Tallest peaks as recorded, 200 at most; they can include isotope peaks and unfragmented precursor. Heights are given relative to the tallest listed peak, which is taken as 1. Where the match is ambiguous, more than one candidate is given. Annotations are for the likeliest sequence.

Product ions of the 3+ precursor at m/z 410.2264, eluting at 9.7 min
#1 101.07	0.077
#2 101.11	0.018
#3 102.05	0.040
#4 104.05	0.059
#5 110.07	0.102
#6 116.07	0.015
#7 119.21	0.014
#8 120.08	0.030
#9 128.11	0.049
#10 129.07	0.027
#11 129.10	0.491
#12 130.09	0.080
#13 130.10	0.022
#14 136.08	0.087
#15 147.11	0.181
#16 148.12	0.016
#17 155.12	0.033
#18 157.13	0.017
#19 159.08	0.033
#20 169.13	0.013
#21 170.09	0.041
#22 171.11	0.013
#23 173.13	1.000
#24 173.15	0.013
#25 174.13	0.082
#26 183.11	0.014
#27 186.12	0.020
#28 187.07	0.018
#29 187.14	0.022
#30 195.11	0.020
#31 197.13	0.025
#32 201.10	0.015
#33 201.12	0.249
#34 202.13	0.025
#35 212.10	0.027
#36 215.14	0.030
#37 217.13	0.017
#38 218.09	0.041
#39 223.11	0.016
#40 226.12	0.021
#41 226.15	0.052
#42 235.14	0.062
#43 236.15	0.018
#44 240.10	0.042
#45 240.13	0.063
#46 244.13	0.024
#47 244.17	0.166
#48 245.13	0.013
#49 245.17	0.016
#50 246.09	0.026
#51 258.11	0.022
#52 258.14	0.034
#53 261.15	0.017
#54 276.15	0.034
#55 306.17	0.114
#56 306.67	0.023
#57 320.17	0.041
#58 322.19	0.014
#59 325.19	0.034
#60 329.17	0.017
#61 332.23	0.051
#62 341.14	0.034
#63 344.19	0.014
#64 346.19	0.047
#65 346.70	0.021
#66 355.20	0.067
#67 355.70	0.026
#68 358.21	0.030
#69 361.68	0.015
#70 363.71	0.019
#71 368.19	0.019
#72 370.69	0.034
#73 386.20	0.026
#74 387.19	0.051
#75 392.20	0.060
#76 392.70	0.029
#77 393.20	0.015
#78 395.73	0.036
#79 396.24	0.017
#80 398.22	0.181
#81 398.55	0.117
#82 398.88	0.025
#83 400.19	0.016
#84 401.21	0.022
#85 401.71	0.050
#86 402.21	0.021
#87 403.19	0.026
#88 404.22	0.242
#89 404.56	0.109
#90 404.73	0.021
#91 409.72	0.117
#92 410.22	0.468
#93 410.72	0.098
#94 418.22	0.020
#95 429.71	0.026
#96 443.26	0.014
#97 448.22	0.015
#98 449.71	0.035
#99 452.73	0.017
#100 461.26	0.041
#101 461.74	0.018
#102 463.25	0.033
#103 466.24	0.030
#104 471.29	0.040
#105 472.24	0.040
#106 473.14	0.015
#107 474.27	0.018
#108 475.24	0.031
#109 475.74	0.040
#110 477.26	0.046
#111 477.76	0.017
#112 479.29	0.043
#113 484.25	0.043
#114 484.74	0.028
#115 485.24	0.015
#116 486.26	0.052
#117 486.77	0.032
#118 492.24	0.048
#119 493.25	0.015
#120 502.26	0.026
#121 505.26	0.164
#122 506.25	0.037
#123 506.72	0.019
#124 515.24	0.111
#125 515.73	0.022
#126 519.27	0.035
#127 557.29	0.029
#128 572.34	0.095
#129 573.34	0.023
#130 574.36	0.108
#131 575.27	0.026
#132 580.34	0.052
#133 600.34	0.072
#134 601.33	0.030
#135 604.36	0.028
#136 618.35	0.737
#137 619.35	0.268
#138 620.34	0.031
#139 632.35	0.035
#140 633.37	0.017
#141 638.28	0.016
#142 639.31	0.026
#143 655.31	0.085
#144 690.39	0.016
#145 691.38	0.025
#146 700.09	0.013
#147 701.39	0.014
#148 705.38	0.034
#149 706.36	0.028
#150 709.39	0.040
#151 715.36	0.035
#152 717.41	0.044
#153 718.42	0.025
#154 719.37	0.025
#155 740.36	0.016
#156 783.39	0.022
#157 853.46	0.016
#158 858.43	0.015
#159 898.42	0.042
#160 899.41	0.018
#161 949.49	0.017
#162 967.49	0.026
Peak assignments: imm. K (101.11), a1 (102.05), imm. H (110.07), y1-H2O (129.10), y1-NH3 (130.09), y1-H2O isotope (130.10), imm. Y (136.08), y1 (147.11), y1 isotope (148.12), y2-H2O (226.15), b2-H2O (240.13), y2 (244.17), y2 isotope (245.17), b2 (258.14), b5-H2O²⁺ (320.17), internal LNP (325.19), b5²⁺ (329.17), y6-H2O²⁺ (346.19), y6-H2O²⁺ isotope (346.70), y6²⁺ (355.20), y6²⁺ isotope (355.70), y3 (358.21), b6-H2O²⁺ (370.69), y7-H2O²⁺ (395.73), b3-H2O (403.19), prec-H2O³⁺ (404.22), prec-H2O³⁺ isotope (404.56), y7²⁺ (404.73), internal HTLN (466.24), y4 (471.29), y8-H2O²⁺ (477.26), y8-H2O²⁺ isotope (477.76), b8-H2O²⁺ (484.25), b8-H2O²⁺ isotope (484.74), b8-H2O²⁺ 2nd isotope (485.24), y8²⁺ (486.26), y8²⁺ isotope (486.77), b8²⁺ (493.25), b4-H2O (502.26), y5 (572.34), b5-H2O (639.31), y6-H2O (691.38), y6 (709.39), b6-H2O (740.36), b7-H2O (853.46), b8-H2O (967.49)
Peptide call: EKYVHTLNPK
Confidence: 90%
Alternatives: -
Molecular formula: C56H89N15O16
Calculated monoisotopic mass: 1227.6612 Da
Precursor mass error: -3.1 ppm
Cleavages seen: 8 of 9
Organism: Cellulophaga lytica
Precursor neutral mass: 1227.657 Da
Order not shown by the fragments: E1-K2

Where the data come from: Species in the dataset: Cellulophaga lytica and Pseudosulfitobacter pseudonitzschiae. Experimental condition: material: cells from agar colonies; medium: RMAR agar (1.2% agar). Proteins were subjected to digestion with trypsin. Note that the data were acquired on Orbitrap Exploris 480 with HCD fragmentation.